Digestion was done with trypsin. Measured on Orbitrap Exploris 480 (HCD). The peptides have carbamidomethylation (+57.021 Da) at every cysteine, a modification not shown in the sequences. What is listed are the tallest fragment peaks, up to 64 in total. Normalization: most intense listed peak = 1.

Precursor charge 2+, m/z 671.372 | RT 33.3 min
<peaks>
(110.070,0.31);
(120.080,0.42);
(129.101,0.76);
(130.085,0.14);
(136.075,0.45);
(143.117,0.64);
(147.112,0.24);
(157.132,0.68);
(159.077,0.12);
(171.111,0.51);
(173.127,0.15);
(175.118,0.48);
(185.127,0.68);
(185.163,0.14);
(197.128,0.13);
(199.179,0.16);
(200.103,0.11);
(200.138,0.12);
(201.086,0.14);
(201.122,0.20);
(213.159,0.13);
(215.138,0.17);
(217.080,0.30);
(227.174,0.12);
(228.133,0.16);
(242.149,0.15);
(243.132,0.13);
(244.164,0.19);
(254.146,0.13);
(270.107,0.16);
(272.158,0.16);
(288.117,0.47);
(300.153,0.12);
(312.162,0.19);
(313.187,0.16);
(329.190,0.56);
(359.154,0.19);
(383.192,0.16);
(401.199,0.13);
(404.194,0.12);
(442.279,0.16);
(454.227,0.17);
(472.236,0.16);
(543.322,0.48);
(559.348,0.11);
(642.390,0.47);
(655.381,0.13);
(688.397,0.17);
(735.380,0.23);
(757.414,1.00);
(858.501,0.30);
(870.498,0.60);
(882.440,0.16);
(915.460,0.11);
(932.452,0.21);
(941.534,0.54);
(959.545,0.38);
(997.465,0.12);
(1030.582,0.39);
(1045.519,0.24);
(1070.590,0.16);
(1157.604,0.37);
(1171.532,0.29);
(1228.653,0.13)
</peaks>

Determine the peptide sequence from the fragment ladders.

The 2+ precursor ion, m/z 671.372, has neutral mass 1340.729 Da.

y series (read from the C-terminus; start 19.018, water plus a proton):
y1 175.118: +156.100 = R
y3 329.190: +154.072 = perhaps G + P (order unknown)
y4 442.279: +113.089 = L/I
y5 543.322: +101.043 = T
y6 642.390: +99.068 = V
y7 757.414: +115.024 = D
y8 870.498: +113.084 = L/I
y9 941.534: +71.036 = A
y10 1070.590: +129.056 = E
y11 1157.604: +87.014 = S
y12 1228.653: +71.049 = A
Mass difference, last y ion to MH+: 113.08 = L/I

b ladder from the N-terminus, baseline proton = 1.007:
b2 185.127: +184.120 = perhaps A + L/I (order unknown)
b3 272.158: +87.031 = S
b4 401.199: +129.041 = E
b5 472.236: +71.037 = A

Result: LASEALDVTL(154.072 Da)R, incomplete where a mass is shown. L = Leu or Ile.

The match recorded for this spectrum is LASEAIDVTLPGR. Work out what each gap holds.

154.072: PG, 154.074 by calculation
Total: 1340.730 Da calculated, 1340.729 Da from the precursor.

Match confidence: confident
Ion assignments: a2 (157.132), int. VT-CO (173.127), y1 (175.118), b2 (185.127), int. TL-H2O (197.128), int. EA (201.086), int. VT (201.122), int. TL (215.138), int. SE (217.080), a3 (244.164), b3-H2O (254.146), int. ASE-H2O (270.107), b3 (272.158), int. ASE (288.117), int. AID (300.153), y3-NH3 (312.162), y6-NH3^2+ (313.187), y3 (329.190), int. ASEA (359.154), b4-H2O (383.192), b4 (401.199), y4 (442.279), b5-H2O (454.227), b5 (472.236), y5 (543.322), y6 (642.390), y7 (757.414), y8 (870.498), b9-H2O (882.440), y9 (941.534), y10 (1070.590), y11 (1157.604), y12 (1228.653)